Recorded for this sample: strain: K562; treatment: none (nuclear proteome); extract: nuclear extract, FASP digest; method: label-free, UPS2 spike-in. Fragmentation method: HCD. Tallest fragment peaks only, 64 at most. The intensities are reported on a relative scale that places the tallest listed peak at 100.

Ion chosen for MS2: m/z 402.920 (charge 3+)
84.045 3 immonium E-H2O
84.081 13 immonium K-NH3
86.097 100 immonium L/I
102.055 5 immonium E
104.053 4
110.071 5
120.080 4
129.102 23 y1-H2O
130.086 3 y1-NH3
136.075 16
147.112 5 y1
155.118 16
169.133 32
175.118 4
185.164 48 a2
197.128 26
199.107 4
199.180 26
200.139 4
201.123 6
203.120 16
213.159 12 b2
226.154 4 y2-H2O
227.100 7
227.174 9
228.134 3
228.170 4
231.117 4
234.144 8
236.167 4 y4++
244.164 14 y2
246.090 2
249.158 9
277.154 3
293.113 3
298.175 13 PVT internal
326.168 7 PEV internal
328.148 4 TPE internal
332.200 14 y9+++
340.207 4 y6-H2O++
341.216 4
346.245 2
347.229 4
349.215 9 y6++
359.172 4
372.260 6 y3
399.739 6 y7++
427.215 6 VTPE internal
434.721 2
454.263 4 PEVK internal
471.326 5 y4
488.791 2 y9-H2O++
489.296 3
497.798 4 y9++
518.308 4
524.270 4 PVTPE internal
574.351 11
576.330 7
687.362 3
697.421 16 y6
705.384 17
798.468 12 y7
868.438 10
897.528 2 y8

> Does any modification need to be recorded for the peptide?
No.

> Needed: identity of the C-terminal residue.
Lysine, symbol K.

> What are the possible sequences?
LVPVTPEVKPK (confident, 99%)